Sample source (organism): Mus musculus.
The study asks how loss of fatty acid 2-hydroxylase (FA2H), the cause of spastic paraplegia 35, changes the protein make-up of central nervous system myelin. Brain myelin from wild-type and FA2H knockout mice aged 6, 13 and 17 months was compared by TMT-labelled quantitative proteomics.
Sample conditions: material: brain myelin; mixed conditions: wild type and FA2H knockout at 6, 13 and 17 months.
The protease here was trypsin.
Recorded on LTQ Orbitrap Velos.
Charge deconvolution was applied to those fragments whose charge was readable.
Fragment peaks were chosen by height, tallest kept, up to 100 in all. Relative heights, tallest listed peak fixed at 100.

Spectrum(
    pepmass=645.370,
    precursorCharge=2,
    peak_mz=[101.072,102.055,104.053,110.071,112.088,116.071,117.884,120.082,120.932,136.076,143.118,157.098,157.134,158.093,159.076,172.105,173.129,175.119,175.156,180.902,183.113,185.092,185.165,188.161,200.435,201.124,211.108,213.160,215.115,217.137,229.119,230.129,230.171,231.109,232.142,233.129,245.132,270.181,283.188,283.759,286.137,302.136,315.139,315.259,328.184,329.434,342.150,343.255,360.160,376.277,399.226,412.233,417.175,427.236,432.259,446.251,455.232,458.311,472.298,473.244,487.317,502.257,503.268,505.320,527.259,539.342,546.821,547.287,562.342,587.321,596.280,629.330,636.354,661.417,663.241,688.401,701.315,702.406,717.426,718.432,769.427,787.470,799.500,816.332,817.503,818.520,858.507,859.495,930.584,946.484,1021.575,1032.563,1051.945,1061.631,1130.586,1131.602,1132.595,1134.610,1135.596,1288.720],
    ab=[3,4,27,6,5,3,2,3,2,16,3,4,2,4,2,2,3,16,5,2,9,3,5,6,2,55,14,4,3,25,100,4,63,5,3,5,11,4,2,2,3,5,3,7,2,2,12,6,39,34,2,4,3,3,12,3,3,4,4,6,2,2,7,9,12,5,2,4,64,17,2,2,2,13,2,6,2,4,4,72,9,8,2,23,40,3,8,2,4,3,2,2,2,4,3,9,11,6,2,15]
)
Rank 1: EVMIVGVGEK(tmt) (confidence 0.99)
Molecular formula: C54[13C]4H101N12[15N]O17S | Theoretical neutral mass: 1288.7264 Da | Matched intensity: 63% | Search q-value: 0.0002 | Protein match: ATP synthase F(1) complex subunit gamma, mitochondrial (Atp5f1c, Q91VR2) | Protein positions: 127-136 | Taxon: Mus musculus | Neutral mass: 1288.725 Da | Stretches of unproven order: E1-V2
Fragment ions: a1 = 102.055 | immonium M = 104.053 | internal-VG = 157.098 | internal-IV-CO = 185.165 | a2 = 201.124 | b2-H2O = 211.108 | internal-IV = 213.160 | internal-MI-CO = 217.137 | b2 = 229.119 | whole tag = 230.171 | internal-MI = 245.132 | internal-IVG = 270.181 | b3-H2O = 342.150 | b3 = 360.160 | y1 = 376.277 | b4-H2O = 455.232 | b4 = 473.244 | y2 = 505.320 | y3 = 562.342 | b6 = 629.330 | y4 = 661.417 | y5 = 718.432 | y6 = 817.503 | y7 = 930.584 | y8 = 1061.631